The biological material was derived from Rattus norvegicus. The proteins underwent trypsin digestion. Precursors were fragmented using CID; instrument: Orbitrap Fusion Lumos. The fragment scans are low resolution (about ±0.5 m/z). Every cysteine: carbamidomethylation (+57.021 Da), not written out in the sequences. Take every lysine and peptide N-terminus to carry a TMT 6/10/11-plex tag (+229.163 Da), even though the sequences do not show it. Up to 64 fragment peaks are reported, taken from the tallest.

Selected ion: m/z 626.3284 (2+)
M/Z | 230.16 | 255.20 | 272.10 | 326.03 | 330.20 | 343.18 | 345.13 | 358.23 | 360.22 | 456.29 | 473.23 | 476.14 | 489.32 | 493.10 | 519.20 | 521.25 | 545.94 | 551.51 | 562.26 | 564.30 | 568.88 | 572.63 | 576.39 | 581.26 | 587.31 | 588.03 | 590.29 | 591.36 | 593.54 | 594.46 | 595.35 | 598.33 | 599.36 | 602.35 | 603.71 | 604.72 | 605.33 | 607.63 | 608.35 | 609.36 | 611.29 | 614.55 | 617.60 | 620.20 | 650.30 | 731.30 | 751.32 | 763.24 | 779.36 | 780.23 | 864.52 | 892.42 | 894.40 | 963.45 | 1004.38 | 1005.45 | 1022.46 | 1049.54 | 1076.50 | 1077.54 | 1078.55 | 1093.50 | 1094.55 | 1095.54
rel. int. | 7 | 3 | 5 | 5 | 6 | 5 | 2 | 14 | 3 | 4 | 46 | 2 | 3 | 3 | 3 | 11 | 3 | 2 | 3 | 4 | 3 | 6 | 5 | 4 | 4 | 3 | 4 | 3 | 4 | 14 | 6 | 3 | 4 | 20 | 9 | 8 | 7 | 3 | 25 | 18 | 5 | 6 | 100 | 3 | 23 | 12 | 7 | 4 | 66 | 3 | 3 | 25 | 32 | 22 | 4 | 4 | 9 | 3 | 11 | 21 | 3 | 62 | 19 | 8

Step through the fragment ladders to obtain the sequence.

Taking the precursor at m/z 626.3284 with its charge of 2+, we get a neutral mass of 1250.642 Da.

Start at 19.018 (water plus a proton) and follow the y series from the C-terminus:
y? 360.22: +341.20 = an unread stretch
y? 473.23: +113.01 = L/I
y? 602.35: +129.12 = E
y? 731.30: +128.95 = E
y? 894.40: +163.10 = Y
From the final y ion to the full peptide (MH+): 357.25 = Q with the terminal +229.16

b ladder, read from the N-terminal end, beginning with a proton (1.007):
b1 358.23: +357.22 = Q with the terminal +229.16
b2 521.25: +163.02 = Y
b3 650.30: +129.05 = E
b4 779.36: +129.06 = E
b5 892.42: +113.06 = L/I
b6 963.45: +71.03 = A
b7 1077.54: +114.09 = N
MH+ - H2O - last b ion: 156.10 = R

Peptide matched to the spectrum: QYEEIANR, computed mass 1250.646 Da. The mass differences alone cannot distinguish L from I.

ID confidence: firm, 99%
Interpreted peaks:
ion	m/z
y3	360.22
y4	473.23
y5	602.35
y6	731.30
y7	894.40
b1	358.23
b2	521.25
b3	650.30
b4	779.36
b5	892.42
b6	963.45
b7	1077.54
y2-NH3	272.10
y3-NH3	343.18
y4-NH3	456.29
a1	330.20
a4	751.32
a7	1049.54
prec-H2O²⁺	617.60
b4 M+1	780.23
b7 M+1	1078.55